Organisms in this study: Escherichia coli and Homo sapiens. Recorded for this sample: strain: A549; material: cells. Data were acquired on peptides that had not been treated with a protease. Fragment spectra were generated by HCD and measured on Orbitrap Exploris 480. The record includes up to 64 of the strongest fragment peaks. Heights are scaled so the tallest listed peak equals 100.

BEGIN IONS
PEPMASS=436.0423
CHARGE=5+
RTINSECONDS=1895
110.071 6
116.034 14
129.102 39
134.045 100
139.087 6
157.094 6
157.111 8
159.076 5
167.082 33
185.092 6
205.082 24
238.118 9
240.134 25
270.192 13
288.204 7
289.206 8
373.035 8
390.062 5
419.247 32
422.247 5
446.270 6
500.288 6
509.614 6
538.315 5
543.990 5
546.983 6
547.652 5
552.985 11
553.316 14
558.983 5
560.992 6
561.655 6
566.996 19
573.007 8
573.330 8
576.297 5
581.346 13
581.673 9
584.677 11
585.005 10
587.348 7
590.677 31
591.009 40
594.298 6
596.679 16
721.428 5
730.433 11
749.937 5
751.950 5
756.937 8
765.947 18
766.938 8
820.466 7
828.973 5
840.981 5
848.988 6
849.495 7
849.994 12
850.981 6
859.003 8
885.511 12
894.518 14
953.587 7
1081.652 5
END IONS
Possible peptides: {"EKAGAHLQGGAKRVIISAPSAD": "probable"}
Modified residues: none | Theoretical neutral mass: 2175.1760 Da | Error: -0.4 ppm | Explained intensity: 33% | Order not shown by the fragments: E1-H6, L7-I16, P19-S20
Marked peaks: imm(H) = 110.071; y1-H2O = 116.034; y1 = 134.045; b4-NH3++ = 185.092; y2 = 205.082; b2-H2O = 240.134; b16+++ = 543.990; b6 = 594.298; b18+++ = 596.679; b15-H2O++ = 749.937; b17-H2O++ = 849.994; b17++ = 859.003; b18-H2O++ = 885.511; b18++ = 894.518